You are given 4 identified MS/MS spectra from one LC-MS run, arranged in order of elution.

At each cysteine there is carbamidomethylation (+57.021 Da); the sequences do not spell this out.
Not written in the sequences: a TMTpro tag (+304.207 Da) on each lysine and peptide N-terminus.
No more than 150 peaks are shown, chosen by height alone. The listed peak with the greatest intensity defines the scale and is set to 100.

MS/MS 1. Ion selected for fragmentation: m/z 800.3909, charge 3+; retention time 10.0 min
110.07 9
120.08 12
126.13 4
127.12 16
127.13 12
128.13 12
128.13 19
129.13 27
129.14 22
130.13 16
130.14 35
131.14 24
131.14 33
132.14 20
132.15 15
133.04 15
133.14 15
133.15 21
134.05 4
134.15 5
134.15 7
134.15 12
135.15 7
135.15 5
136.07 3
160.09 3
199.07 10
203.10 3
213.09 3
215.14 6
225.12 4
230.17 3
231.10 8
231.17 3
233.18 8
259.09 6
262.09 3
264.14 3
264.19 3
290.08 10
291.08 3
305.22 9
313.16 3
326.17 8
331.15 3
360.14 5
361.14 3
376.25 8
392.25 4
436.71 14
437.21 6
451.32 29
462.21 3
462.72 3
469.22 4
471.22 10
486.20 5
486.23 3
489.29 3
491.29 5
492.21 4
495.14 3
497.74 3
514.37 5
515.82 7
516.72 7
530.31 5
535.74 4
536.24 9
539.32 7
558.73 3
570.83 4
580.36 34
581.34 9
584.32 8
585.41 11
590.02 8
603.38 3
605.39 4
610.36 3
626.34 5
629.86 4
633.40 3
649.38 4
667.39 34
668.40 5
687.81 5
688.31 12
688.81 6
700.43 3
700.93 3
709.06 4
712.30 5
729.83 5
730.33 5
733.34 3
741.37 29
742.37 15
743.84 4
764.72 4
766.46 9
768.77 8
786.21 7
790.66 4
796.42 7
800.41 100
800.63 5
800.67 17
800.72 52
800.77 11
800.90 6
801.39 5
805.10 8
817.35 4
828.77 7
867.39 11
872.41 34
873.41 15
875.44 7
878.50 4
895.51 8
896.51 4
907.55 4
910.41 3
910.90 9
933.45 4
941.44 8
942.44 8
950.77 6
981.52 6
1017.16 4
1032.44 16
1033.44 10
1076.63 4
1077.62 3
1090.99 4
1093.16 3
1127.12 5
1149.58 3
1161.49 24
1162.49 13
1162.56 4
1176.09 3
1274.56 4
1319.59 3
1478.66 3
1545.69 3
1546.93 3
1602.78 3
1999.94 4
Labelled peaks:
126.13 reporter
127.12 reporter
127.13 reporter
128.13 reporter
128.13 reporter
129.13 reporter
129.14 reporter
130.13 reporter
130.14 reporter
131.14 reporter
131.14 reporter
132.14 reporter
132.15 reporter
133.04 Imm-C(cam)
133.14 reporter
133.15 reporter
134.05 Imm-C(cam)+i
134.15 reporter
134.15 reporter
134.15 reporter
135.15 reporter
135.15 reporter
136.07 Imm-Y
305.22 whole tag
360.14 int. TEE
376.25 b(1)
451.32 y(1)
539.32 b(2)
580.36 y(2)
626.34 b(3)
649.38 y(3)-H2O
667.39 y(3)
668.40 y(3)+i
741.37 b(4)
742.37 b(4)+i
766.46 y(4)
872.41 b(5)
873.41 b(5)+i
895.51 y(5)
896.51 y(5)+i
1032.44 b(6)
1033.44 b(6)+i
1161.49 b(7)
1162.49 b(7)+i
1274.56 b(8)
Candidate sequences:
#1 AYSDMCELTEEVSEK (prob. 0.99)
Bond coverage: 13 of 14
Protein match: Regulator of microtubule dynamics protein 3 (RMDN3, Q96TC7)

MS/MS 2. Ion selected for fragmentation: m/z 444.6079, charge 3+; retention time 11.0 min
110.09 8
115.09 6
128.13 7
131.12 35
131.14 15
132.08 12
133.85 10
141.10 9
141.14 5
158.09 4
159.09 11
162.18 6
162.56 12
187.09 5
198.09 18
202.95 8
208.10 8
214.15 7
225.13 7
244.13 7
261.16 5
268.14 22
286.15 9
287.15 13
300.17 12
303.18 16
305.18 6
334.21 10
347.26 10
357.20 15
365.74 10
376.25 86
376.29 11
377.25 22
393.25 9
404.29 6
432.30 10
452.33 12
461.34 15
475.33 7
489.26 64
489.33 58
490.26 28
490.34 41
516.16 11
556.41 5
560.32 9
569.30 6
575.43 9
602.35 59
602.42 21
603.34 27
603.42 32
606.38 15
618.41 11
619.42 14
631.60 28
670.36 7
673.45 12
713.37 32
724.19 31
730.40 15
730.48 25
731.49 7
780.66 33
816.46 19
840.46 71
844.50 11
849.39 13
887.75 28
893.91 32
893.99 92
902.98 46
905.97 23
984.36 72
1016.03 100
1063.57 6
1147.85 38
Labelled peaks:
128.13 reporter
131.14 reporter
158.09 y(1)-NH3
159.09 Imm-W
286.15 y(2)-NH3
303.18 y(2)
357.20 y(5)-NH3²⁺
376.25 b(1)
461.34 a(2)
489.26 y(3)
489.33 b(2)
602.35 y(4)
602.42 b(3)
713.37 y(5)-NH3
730.40 y(5)
730.48 b(4)
Candidate sequences:
#1 ALLQLWQR (prob. 0.99)
Bond coverage: 6 of 7
Protein match: Nesprin-1 (SYNE1, Q8NF91)

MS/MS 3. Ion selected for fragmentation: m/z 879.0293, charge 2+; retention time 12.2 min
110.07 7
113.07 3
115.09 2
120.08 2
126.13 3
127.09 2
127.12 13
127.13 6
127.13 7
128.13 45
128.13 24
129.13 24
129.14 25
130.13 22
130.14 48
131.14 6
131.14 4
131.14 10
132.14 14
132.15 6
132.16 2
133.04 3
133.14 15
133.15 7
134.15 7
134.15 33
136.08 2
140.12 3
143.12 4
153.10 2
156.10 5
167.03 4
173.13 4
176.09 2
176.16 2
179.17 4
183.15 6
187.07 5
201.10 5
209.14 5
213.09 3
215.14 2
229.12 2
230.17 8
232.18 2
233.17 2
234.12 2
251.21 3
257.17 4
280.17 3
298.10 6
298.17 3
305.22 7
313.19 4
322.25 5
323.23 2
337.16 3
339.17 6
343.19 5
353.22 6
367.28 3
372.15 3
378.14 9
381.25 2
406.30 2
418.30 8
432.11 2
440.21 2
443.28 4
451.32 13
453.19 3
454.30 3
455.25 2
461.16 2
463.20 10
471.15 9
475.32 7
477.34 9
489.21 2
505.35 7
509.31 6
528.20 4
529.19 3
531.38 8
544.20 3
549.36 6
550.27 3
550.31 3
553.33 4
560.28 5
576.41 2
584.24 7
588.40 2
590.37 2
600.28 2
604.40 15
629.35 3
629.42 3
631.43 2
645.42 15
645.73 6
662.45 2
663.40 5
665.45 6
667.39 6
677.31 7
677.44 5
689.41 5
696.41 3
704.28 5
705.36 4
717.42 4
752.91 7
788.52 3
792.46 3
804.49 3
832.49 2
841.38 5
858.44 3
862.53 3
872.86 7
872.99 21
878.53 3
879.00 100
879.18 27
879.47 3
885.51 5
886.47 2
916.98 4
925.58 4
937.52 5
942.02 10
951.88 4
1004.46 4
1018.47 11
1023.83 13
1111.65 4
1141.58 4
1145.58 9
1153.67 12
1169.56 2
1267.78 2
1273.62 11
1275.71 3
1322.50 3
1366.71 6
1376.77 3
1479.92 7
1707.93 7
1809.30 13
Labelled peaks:
126.13 reporter
127.12 reporter
127.13 reporter
127.13 reporter
128.13 reporter
128.13 reporter
129.13 reporter
129.14 reporter
130.13 reporter
130.14 reporter
131.14 reporter
131.14 reporter
131.14 reporter
132.14 reporter
132.15 reporter
133.14 reporter
133.15 reporter
134.15 reporter
134.15 reporter
136.08 Imm-Y
418.30 b(1)
451.32 y(1)
477.34 a(2)
576.41 a(3)
604.40 b(3)
665.45 y(3)
832.49 b(5)
925.58 y(5)
1153.67 y(7)
Candidate sequences:
#1 LSVPMPYTLK (prob. 0.90)
Bond coverage: 5 of 9
Protein match: Neutrophil cytosol factor 2 (NCF2, P19878)

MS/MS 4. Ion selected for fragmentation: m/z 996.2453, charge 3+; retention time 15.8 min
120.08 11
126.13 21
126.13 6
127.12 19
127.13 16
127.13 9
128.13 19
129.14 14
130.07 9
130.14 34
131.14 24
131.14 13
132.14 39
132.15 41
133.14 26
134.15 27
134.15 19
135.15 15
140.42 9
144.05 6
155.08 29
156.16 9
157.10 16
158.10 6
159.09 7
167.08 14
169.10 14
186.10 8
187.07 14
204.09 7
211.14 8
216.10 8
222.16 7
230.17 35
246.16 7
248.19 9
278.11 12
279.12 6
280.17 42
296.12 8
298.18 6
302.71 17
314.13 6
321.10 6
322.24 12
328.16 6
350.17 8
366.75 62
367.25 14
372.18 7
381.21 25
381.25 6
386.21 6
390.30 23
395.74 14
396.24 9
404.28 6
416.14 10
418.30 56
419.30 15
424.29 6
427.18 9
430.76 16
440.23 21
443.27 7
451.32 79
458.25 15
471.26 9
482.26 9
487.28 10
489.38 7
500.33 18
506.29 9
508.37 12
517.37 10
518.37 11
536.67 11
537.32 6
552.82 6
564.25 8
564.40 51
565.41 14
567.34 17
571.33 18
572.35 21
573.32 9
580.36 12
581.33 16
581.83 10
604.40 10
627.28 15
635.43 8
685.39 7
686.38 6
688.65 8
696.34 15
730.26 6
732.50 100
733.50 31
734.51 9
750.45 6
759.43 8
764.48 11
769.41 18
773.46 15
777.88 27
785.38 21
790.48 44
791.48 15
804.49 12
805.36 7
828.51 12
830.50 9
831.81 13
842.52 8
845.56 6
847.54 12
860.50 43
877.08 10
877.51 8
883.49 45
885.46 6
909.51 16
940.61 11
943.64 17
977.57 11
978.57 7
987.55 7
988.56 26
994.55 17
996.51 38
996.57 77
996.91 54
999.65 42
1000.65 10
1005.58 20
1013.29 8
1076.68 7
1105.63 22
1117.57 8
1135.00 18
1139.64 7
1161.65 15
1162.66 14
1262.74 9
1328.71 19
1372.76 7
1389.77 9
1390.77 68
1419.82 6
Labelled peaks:
126.13 reporter
126.13 reporter
127.12 reporter
127.13 reporter
127.13 reporter
128.13 reporter
129.14 reporter
130.14 reporter
131.14 reporter
131.14 reporter
132.14 reporter
132.15 reporter
133.14 reporter
134.15 reporter
134.15 reporter
135.15 reporter
159.09 Imm-W
280.17 int. PSI-H2O
296.12 int. EPS-H2O
298.18 int. PSI
314.13 int. EPS
366.75 y(4)²⁺
367.25 y(4)²⁺+i
381.25 int. IGPI
390.30 a(1)
418.30 b(1)
419.30 b(1)+i
451.32 y(1)
489.38 a(2)
500.33 y(7)²⁺
517.37 b(2)
564.40 y(2)
565.41 y(2)+i
604.40 b(3)
635.43 y(3)
732.50 y(4)
733.50 y(4)+i
734.51 y(4)+2i
790.48 b(4)
791.48 b(4)+i
845.56 y(5)
877.51 b(5)
977.57 a(6)
978.57 a(6)+i
987.55 b(6)-H2O
988.56 b(6)-NH3
999.65 y(7)
1000.65 y(7)+i
1005.58 b(6)
1161.65 b(8)
1162.66 b(8)+i
1372.76 b(10)-NH3
1389.77 b(10)
Candidate sequences:
#1 IVSWSQVGVEPSIMGIGPIPAIK (prob. 0.99)
Bond coverage: 14 of 22
Protein match: Acetyl-CoA acetyltransferase, cytosolic (ACAT2, Q9BWD1)

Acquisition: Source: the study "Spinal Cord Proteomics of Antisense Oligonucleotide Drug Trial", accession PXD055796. Taxonomy: Homo sapiens. Sample details: run type: fraction series; material: spinal cord tissue; extract: high-pH reversed-phase peptide fraction; fraction: 43. The proteins underwent trypsin digestion. The spectra come from Orbitrap Astral, and fragmentation was by HCD.